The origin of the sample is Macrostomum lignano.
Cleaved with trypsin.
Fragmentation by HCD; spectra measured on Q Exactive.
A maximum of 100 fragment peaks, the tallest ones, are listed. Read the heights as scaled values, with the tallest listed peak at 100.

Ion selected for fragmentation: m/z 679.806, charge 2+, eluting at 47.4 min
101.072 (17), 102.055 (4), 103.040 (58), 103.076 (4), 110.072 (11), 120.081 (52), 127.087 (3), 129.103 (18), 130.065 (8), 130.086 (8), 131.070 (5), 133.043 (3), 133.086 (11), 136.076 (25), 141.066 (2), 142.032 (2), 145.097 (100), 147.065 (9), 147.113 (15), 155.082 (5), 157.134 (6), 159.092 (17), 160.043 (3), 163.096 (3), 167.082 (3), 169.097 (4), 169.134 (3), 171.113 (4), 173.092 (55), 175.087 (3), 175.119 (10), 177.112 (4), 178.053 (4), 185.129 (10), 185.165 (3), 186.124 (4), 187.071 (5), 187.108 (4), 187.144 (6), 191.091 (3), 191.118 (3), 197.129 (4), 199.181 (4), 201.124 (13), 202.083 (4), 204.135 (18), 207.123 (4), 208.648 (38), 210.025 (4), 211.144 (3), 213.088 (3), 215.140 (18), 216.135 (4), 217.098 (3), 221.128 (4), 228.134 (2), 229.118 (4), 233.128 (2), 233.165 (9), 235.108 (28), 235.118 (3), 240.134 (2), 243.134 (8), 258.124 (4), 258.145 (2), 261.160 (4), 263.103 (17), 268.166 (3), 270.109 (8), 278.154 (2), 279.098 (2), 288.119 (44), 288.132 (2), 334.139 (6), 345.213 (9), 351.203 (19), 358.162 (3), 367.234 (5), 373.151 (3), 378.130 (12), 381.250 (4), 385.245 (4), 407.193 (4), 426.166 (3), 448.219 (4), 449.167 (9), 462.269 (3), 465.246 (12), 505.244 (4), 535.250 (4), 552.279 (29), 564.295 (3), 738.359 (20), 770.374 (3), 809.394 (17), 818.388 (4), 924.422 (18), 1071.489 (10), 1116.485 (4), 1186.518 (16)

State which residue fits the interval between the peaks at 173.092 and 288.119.
Observed difference: 115.027. Matching residue: aspartate (D). Residue mass: 115.027.

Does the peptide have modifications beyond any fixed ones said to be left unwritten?
The answer is no.

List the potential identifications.
TADFDAWSNFGK
Assignment confidence: almost certain, 99%

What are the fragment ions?
120.081 immonium F; 129.103 y1-H2O; 130.086 y1-NH3; 145.097 a2; 147.113 y1; 155.082 b2-H2O; 159.092 immonium W; 173.092 b2; 186.124 y2-H2O; 187.071 AD internal; 187.108 y2-NH3; 202.083 SN internal; 204.135 y2; 235.108 DF-CO internal; 258.124 AW internal; 263.103 DF internal; 270.109 b3-H2O; 288.119 b3; 334.139 ADF internal; 351.203 y3; 373.151 DAW internal; 378.130 DFD internal; 448.219 y4-NH3; 449.167 ADFD internal; 465.246 y4; 535.250 y5-NH3; 552.279 y5; 738.359 y6; 809.394 y7; 924.422 y8; 1071.489 y9; 1186.518 y10

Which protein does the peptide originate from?
Histidine kinase/HSP90-like ATPase domain-containing protein (BOX15_Mlig026879g2, A0A267DKT5), residues 393 to 404; the same sequence is also encoded elsewhere (other genes: 6).